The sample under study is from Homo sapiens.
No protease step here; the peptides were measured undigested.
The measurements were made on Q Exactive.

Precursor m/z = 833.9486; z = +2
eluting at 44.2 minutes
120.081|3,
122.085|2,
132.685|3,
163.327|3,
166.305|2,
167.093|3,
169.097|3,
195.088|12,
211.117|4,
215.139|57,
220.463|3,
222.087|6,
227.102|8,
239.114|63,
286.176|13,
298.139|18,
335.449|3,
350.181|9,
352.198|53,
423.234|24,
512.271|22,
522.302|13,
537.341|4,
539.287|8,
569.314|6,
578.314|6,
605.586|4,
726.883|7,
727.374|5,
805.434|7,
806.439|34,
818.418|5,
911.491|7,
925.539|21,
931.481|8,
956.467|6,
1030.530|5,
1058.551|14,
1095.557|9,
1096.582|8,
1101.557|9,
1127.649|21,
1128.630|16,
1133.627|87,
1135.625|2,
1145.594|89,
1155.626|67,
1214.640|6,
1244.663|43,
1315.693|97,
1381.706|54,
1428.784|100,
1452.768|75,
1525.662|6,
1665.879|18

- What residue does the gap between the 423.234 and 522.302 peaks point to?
  Taking the difference yields 99.068, in agreement with valine (V), residue mass 99.068.

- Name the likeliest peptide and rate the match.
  {"THLAVSFGRSVPEAPV": "99%"}

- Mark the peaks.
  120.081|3 immonium F,
122.085|2 unknown,
132.685|3 unknown,
163.327|3 unknown,
166.305|2 unknown,
167.093|3 unknown,
169.097|3 int. AP,
195.088|12 unknown,
211.117|4 a2,
215.139|57 y2,
220.463|3 unknown,
222.087|6 unknown,
227.102|8 int. PE,
239.114|63 b2,
286.176|13 y3,
298.139|18 int. PEA,
335.449|3 unknown,
350.181|9 unknown,
352.198|53 b3,
423.234|24 b4,
512.271|22 y5,
522.302|13 b5,
537.341|4 unknown,
539.287|8 unknown,
569.314|6 b11-H2O^2+,
578.314|6 b11^2+,
605.586|4 unknown,
726.883|7 b14^2+,
727.374|5 unknown,
805.434|7 unknown,
806.439|34 unknown,
818.418|5 unknown,
911.491|7 y9,
925.539|21 unknown,
931.481|8 unknown,
956.467|6 unknown,
1030.530|5 unknown,
1058.551|14 unknown,
1095.557|9 unknown,
1096.582|8 unknown,
1101.557|9 unknown,
1127.649|21 unknown,
1128.630|16 unknown,
1133.627|87 unknown,
1135.625|2 unknown,
1145.594|89 y11,
1155.626|67 b11,
1214.640|6 unknown,
1244.663|43 y12,
1315.693|97 y13,
1381.706|54 unknown,
1428.784|100 y14,
1452.768|75 b14,
1525.662|6 unknown,
1665.879|18 unknown

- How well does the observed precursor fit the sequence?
  From the calculated m/z, 833.9492, an error of -0.7 ppm follows.

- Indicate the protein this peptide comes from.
  Immunoglobulin superfamily member 8 (IGSF8, Q969P0), residues 196 to 211.